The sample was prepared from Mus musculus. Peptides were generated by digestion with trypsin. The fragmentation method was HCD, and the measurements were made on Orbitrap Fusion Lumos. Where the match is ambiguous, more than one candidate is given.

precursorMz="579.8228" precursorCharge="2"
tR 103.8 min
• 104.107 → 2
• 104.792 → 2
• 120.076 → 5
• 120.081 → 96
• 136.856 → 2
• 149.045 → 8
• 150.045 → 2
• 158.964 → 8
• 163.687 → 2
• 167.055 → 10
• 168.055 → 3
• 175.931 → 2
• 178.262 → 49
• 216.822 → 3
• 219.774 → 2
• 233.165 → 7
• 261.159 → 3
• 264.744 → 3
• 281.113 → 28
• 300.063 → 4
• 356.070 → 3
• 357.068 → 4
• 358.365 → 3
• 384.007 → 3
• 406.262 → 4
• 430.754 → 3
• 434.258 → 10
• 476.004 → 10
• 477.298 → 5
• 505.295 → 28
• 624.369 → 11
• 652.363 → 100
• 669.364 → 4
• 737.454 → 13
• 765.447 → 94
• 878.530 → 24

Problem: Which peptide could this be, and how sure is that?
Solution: {"[TMTpro]-EAFLLFD": "90%"}

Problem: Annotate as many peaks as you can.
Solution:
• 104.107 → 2 [?]
• 104.792 → 2 [?]
• 120.076 → 5 [?]
• 120.081 → 96 [imm. F]
• 136.856 → 2 [?]
• 149.045 → 8 [?]
• 150.045 → 2 [?]
• 158.964 → 8 [?]
• 163.687 → 2 [?]
• 167.055 → 10 [?]
• 168.055 → 3 [?]
• 175.931 → 2 [?]
• 178.262 → 49 [?]
• 216.822 → 3 [?]
• 219.774 → 2 [?]
• 233.165 → 7 [int FL-CO]
• 261.159 → 3 [int FL]
• 264.744 → 3 [?]
• 281.113 → 28 [y2]
• 300.063 → 4 [?]
• 356.070 → 3 [?]
• 357.068 → 4 [?]
• 358.365 → 3 [?]
• 384.007 → 3 [?]
• 406.262 → 4 [a1]
• 430.754 → 3 [?]
• 434.258 → 10 [b1]
• 476.004 → 10 [?]
• 477.298 → 5 [a2]
• 505.295 → 28 [b2]
• 624.369 → 11 [a3]
• 652.363 → 100 [b3]
• 669.364 → 4 [?]
• 737.454 → 13 [a4]
• 765.447 → 94 [b4]
• 878.530 → 24 [b5]